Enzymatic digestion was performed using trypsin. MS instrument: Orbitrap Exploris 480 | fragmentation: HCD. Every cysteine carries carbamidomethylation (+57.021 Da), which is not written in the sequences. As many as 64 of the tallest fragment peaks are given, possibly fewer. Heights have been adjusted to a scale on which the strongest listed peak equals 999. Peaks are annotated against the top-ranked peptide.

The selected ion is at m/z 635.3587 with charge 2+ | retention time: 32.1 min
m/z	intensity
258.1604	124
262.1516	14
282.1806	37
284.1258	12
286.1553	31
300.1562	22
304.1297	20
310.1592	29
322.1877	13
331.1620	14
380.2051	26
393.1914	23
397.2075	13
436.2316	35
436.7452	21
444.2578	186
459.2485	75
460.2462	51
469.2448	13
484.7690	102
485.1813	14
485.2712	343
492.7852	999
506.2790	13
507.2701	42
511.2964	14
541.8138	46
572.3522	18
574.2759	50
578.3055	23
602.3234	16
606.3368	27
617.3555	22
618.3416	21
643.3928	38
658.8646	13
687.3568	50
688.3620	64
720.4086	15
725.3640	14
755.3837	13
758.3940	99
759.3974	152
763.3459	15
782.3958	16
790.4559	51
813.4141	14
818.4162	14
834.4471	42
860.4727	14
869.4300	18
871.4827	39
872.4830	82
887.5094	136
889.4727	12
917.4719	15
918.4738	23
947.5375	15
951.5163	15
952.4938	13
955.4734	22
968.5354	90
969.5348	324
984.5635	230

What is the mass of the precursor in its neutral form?
1268.703 Da [(m/z − 1.00728) × 2].

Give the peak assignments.
258.1604 → a2+
286.1553 → b2+
444.2578 → y8++
492.7852 → y9++
572.3522 → y5+
643.3928 → y6+
790.4559 → y7+
887.5094 → y8+
984.5635 → y9+

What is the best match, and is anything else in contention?
WVPPFAQGLVR
Confidence: very high, 99%
Further peaks fit a co-eluting peptide: VADLNAFAETSGFAAGFGR [z=3] - y4+ 436.2316, y5+ 507.2701, y6+ 578.3055, y8+ 782.3958, y9+ 869.4300